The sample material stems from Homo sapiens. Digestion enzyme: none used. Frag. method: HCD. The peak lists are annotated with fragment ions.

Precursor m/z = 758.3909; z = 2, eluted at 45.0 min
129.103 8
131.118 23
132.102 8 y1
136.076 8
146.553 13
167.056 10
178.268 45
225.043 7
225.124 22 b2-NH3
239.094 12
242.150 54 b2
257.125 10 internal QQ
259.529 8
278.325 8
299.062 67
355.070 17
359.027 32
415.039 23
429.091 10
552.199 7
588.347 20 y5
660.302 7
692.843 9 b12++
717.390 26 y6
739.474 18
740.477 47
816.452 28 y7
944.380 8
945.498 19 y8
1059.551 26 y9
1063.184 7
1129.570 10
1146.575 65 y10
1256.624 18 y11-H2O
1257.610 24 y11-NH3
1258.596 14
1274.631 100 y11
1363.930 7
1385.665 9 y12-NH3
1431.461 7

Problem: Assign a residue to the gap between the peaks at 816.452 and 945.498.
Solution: The gap comes to 129.046. The residue that fits is glutamate (E), residue mass 129.043.

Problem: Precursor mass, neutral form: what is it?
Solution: 1514.767 Da = 2 × (m/z − 1.00728).

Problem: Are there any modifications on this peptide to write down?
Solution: The answer is no.

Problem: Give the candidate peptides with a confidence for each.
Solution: IQQSNEVERTQAL (99%)